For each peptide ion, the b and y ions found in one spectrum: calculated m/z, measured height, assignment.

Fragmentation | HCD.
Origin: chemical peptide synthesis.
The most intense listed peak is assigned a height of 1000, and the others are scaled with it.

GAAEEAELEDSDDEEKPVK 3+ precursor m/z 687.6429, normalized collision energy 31
1532.70|126 <y13>;1403.65|377 <y12>;1290.57|840 <y11>;1161.53|1000 <y10>;1046.50|589 <y9>;966.93|244 <y17(2+)>
959.47|279 <y8>;931.41|257 <y16(2+)>;866.89|484 <y15(2+)>;844.44|316 <y7>;802.37|733 <y14(2+)>;766.85|743 <y13(2+)>
729.41|284 <y6>;702.33|811 <y12(2+)>;645.79|485 <y11(2+)>;600.37|182 <y5>;581.27|292 <y10(2+)>;529.23|75 <b6>
523.75|147 <y9(2+)>;471.33|368 <y4>;343.23|990 <y3>;329.15|186 <b4>;246.18|86 <y2>;200.10|647 <b3>
147.11|437 <y1>;129.07|926 <b2>

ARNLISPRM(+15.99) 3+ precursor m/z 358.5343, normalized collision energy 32
619.32|23 <y5>;568.36|54 <b5>;506.24|621 <y4>;455.27|868 <b4>;419.21|276 <y3>;342.19|1000 <b3>
322.15|28 <y2>;253.62|17 <y4(2+)>;228.15|172 <b2>;210.11|58 <y3(2+)>;166.05|38 <y1>

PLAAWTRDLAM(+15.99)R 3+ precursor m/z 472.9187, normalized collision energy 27
660.35|476 <y11(2+)>;621.30|10 <y5>;603.81|1000 <y10(2+)>;568.29|135 <y9(2+)>;548.30|2 <b10(2+)>;532.77|50 <y8(2+)>
506.28|19 <y4>;456.24|8 <b8(2+)>;439.73|12 <y7(2+)>;398.73|2 <b7(2+)>;393.19|2 <y3>;353.22|11 <b4>
282.18|42 <b3>;211.14|137 <b2>;175.12|13 <y1>

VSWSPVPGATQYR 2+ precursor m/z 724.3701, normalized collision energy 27
1348.66|8 <y12>;1261.63|22 <y11>;1075.55|227 <y10>;988.52|848 <y9>;891.47|58 <y8>;881.45|5 <b9>
810.41|2 <b8>;792.40|1000 <y7>;753.39|3 <b7>;695.35|36 <y6>;674.84|7 <y12(2+)>;656.34|94 <b6>
638.33|73 <y5>;631.32|53 <y11(2+)>;567.29|34 <y4>;557.27|72 <b5>;538.28|109 <y10(2+)>;494.76|144 <y9(2+)>
466.24|11 <y3>;460.22|202 <b4>;446.24|15 <y8(2+)>;396.70|234 <y7(2+)>;373.19|70 <b3>;338.18|11 <y2>
187.11|70 <b2>;175.12|15 <y1>

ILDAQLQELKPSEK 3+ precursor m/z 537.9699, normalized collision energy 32
1071.60|251 <y9>;958.52|331 <y8>;830.46|302 <y7>;749.91|425 <y13(2+)>;733.40|45 <b13(2+)>;701.42|152 <y6>
693.37|1000 <y12(2+)>;635.85|289 <y11(2+)>;600.34|216 <y10(2+)>;588.34|273 <y5>;541.30|71 <b5>;536.31|168 <y9(2+)>
460.24|832 <y4>;413.24|44 <b4>;363.19|60 <y3>;342.20|111 <b3>;276.16|58 <y2>;227.18|359 <b2>
147.11|323 <y1>

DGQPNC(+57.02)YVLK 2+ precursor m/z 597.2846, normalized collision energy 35
893.45|1000 <y7>;796.40|176 <y6>;682.36|143 <y5>;522.33|104 <y4>;447.23|272 <y7(2+)>;398.70|3 <y6(2+)>
359.27|89 <y3>;301.11|140 <b3>;260.20|179 <y2>;173.06|441 <b2>;147.11|198 <y1>

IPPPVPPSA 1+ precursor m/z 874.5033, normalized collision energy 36
761.42|99 <y8>;664.37|367 <y7>;567.31|19 <y6>;504.32|63 <b5>;405.25|22 <b4>;371.19|1000 <y4>
308.20|46 <b3>;274.14|245 <y3>;211.14|136 <b2>;177.09|22 <y2>

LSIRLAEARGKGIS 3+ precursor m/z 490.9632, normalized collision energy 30
817.45|24 <y8>;783.47|427 <b7>;683.42|355 <b13(2+)>;679.40|312 <y13(2+)>;635.88|138 <y12(2+)>;626.88|815 <b12(2+)>
598.37|328 <b11(2+)>;505.81|24 <b9(2+)>;501.29|23 <y10(2+)>;461.27|29 <y5>;409.23|15 <y8(2+)>;344.71|1000 <y7(2+)>
327.72|20 <b6(2+)>;314.21|47 <b3>;219.13|70 <y2>;201.12|192 <b2>;106.05|405 <y1>